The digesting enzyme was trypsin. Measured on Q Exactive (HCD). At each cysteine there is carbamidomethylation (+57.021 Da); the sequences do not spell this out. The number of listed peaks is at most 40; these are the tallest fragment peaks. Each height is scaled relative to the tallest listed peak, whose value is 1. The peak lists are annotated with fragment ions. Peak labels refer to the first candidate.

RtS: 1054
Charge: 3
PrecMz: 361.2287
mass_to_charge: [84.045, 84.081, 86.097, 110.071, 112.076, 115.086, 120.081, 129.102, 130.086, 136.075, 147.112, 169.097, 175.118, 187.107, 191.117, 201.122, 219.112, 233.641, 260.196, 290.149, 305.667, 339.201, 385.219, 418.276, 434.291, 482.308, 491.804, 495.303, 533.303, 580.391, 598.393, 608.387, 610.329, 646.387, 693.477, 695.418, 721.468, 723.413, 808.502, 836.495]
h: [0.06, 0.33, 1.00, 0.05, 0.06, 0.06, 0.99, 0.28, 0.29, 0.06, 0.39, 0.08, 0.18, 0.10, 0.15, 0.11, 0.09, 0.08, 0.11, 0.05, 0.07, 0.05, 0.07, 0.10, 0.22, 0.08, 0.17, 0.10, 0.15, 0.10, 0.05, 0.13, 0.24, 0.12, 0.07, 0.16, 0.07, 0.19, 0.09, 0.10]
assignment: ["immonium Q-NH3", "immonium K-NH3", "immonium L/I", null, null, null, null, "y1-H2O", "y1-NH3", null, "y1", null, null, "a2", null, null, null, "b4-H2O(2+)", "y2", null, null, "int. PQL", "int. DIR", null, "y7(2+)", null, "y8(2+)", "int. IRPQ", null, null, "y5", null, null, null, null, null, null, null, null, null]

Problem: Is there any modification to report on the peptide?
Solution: None.

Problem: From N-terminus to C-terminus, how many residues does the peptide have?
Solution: Residue count: 9.

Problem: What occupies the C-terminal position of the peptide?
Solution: K = lysine.

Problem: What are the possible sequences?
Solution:
* VDIRPQLLK: 0.99